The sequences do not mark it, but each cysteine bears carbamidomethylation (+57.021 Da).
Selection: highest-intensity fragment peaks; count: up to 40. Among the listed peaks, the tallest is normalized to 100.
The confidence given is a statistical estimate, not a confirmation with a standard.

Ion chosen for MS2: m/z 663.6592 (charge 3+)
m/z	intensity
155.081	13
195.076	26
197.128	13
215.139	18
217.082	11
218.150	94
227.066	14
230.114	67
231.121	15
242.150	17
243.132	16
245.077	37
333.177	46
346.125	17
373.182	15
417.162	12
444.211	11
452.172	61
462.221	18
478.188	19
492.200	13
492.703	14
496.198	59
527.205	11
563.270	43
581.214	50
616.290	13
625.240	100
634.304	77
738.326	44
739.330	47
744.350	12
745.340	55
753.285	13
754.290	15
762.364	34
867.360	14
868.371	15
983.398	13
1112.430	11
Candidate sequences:
1) AKLFRFASENDLPEWK with a calcium ion in place of two protons (+37.947 Da) (unlocalised) | 0.40
2) GPPGPPGGEKGEKGEQGEPGK | 0.10
Peak assignments (best match): none

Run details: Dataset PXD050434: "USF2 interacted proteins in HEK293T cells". Organism(s): Homo sapiens. Recorded for this sample: strain: HEK293T; material: cells; genotype: overexpression of GFP-USF2; treatment: GFP-Trap pull-down (bait GFP-USF2); extract: GFP-Trap eluate. Peptides were produced with trypsin as the protease. The measurements used Orbitrap Exploris 240 as the mass spectrometer and HCD for fragmentation.